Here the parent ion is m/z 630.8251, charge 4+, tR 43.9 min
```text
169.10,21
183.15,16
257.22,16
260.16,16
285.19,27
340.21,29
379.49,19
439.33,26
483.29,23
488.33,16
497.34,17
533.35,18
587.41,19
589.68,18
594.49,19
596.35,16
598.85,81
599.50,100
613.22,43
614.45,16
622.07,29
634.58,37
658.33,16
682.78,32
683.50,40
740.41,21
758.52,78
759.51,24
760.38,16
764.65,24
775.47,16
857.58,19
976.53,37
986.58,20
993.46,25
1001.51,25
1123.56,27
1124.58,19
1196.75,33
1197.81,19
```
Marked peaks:
497.34: b9^2
533.35: y4
587.41: b5
598.85: y10^2
634.58: y11^2
682.78: y12^2
740.41: y6-H2O
758.52: y6
759.51: y6 isotope
764.65: y13^2
775.47: b7
857.58: y7
976.53: b9-NH3
986.58: y8
993.46: b9
1123.56: b20^2
1196.75: y10
1197.81: y10 isotope
Peptide call: SNC(cam)KPSTFAYPAPLEVPKEKEK (confidence 99%)
Modified residues: carbamidomethylation on C3
Elemental formula: C113H178N28O35S
Theoretical neutral mass: 2519.2730 Da
From protein: 26S proteasome non-ATPase regulatory subunit 1 (Psmd1, Q3TXS7)
Neutral mass: 2519.271 Da
Residues the ladder does not order: S1-P5, S6-T7, F8-A9, P13-L14, P17-K18, E19-K20, E21-K22

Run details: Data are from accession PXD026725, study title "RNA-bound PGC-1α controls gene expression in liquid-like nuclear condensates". The sample analysed here came from Mus musculus. The study asks how the C-terminal domain of the transcriptional coactivator PGC-1α binds RNA and assembles protein complexes in muscle cells. Recombinant His-tagged PGC-1α CTD was used to pull down interacting proteins from C2C12 myotube nuclear extracts, with or without RNase treatment, against no-bait controls; TMT proteomics was also performed. The proteins were cleaved with trypsin. Fragments were measured at unit resolution, so match them within 0.5 m/z.